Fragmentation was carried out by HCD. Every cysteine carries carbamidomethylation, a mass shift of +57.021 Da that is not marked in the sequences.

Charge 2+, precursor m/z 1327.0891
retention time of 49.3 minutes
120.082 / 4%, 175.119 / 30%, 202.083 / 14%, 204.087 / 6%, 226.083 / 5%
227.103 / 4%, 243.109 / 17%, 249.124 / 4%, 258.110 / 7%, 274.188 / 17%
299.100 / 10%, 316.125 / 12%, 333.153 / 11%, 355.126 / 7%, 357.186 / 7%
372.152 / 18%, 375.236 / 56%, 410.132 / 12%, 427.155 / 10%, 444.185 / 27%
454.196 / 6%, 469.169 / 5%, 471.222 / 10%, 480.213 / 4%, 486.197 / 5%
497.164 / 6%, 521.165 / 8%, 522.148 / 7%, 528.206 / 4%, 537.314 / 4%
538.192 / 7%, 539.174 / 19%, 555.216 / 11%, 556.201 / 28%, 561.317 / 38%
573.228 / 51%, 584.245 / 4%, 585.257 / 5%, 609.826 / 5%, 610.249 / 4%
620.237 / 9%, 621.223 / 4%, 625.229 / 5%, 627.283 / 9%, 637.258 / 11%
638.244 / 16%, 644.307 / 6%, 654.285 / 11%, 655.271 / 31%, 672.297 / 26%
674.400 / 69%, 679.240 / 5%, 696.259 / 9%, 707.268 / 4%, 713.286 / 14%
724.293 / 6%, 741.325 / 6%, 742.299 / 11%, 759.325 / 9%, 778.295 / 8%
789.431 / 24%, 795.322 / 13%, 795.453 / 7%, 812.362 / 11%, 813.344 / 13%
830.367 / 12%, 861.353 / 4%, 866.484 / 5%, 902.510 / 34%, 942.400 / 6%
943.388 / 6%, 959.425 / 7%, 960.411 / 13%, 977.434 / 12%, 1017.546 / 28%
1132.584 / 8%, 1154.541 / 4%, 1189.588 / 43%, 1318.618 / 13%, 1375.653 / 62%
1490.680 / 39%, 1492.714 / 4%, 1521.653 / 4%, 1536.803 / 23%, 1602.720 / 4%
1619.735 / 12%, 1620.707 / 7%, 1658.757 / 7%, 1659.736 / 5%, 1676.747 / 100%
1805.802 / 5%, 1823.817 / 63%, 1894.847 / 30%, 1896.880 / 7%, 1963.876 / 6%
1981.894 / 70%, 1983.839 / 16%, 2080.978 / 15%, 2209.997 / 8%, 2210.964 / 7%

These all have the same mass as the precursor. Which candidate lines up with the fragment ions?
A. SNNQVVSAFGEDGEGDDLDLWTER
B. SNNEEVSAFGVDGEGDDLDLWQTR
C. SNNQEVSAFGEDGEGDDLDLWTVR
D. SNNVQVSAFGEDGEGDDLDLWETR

C
Matched b and y ions: 5 for A, 3 for B, 26 for C and 3 for D.

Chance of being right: 0.99
Labelled peaks:
120.082: imm. F
175.119: y1
202.083: b2
243.109: int(NQ)
258.110: int(QE)
274.188: y2
299.100: b3-NH3
316.125: b3
372.152: int(NQE)
375.236: y3
427.155: b4-NH3
444.185: b4
471.222: int(NQEV)
486.197: int(NNQE)
555.216: b5-H2O
556.201: b5-NH3
561.317: y4
573.228: b5
654.285: b6-H2O
655.271: b6-NH3
672.297: b6
674.400: y5
741.325: b7-H2O
742.299: b7-NH3
759.325: b7
789.431: y6
812.362: b8-H2O
813.344: b8-NH3
830.367: b8
902.510: y7
959.425: b9-H2O
960.411: b9-NH3
977.434: b9
1017.546: y8
1189.588: y10
1318.618: y11
1375.653: y12
1490.680: y13
1619.735: y14
1676.747: y15
1805.802: y16-H2O
1823.817: y16
1894.847: y17
1963.876: y18-H2O
1981.894: y18
2209.997: y20